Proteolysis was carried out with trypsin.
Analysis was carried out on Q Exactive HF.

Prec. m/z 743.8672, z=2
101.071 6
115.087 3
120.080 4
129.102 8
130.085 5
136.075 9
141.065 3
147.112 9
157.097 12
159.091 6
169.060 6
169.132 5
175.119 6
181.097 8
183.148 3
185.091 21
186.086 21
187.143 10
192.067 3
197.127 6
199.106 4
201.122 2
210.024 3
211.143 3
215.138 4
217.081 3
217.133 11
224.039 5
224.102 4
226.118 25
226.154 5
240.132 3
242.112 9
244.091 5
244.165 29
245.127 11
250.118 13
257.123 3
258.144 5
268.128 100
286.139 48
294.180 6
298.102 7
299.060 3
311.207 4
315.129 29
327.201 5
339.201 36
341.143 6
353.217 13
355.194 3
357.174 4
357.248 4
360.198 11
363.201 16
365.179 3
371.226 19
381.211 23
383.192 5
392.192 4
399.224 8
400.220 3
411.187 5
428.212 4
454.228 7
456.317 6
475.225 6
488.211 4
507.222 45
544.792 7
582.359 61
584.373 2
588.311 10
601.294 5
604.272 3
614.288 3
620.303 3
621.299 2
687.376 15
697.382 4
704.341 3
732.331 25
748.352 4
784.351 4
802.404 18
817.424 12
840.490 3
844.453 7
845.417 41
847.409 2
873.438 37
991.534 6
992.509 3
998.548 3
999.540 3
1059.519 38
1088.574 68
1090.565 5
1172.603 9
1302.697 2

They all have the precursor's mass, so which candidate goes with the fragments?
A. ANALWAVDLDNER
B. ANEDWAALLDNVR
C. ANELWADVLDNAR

Answer: C (ANELWADVLDNAR). In terms of matched b and y ions, the counts are 3 for A, 4 for B and 13 for C.

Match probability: 99%
Explained peaks:
* 159.09 = Imm-W
* 169.06 = b2-NH3
* 175.12 = y1
* 186.09 = b2
* 286.14 = int. ADV
* 298.10 = b3-NH3
* 315.13 = b3
* 357.17 = int. NEL
* 360.20 = y3
* 399.22 = int. ADVL
* 400.22 = a4
* 411.19 = b4-NH3
* 428.21 = b4
* 475.23 = y4
* 588.31 = y5
* 614.29 = b5
* 687.38 = y6
* 802.40 = y7
* 873.44 = y8
* 1059.52 = y9
* 1172.60 = y10
Further peaks fit a co-eluting peptide: AAQQNAEAIVDYLQQQPLVK [z=3] - y1 147.11, y4 456.32, y5 584.37, b8 784.35, y7 840.49